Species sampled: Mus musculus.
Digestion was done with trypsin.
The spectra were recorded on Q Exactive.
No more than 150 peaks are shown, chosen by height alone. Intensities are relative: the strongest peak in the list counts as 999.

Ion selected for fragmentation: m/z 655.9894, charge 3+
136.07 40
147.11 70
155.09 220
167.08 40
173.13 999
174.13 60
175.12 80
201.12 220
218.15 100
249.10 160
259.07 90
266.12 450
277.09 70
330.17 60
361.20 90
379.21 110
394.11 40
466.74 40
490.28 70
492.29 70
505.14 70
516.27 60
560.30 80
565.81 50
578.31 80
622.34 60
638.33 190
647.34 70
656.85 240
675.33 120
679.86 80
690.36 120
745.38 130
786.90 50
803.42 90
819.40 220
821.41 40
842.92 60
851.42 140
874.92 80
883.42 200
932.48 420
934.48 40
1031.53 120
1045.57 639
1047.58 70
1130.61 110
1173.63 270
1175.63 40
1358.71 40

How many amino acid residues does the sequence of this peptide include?
The peptide is 18 residues long.

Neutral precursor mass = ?
Subtract 1.00728 from the m/z and multiply the result by 3: 1964.946 Da.

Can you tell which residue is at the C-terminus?
Residue: lysine (K).

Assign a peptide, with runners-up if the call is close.
* SIEM(ox)MDIVVEKN(deam)GEGVAK	0.95

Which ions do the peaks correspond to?
173.13 a2
932.48 y9
201.12 b2
883.42 y16++
851.42 y16-CH4SO++
745.38 y14++
675.33 y7
1031.53 y10
1130.61 y11
218.15 y2
259.07 int. EM(ox)-H2O
803.42 y8
560.30 y6
679.86 y13++
874.92 b16++
147.11 y1
277.09 int. EM(ox)
174.13 a2 M+1
330.17 b3
516.27 y10++
622.34 y12++
565.81 y11++
394.11 int. M(ox)MD
466.74 y9++
1358.71 y13

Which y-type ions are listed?
y1, y2, y6, y7, y8, y9, y10, y11, y12, y13, y14 and y16.

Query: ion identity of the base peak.
m/z 173.13 is assigned as a2, that is, the first 2 residues (SI), charge 1+, minus CO.

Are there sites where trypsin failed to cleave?
No cut occurred after K11, so the count is 1.

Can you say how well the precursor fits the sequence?
Calculated m/z: 655.9884; error: +1.5 ppm.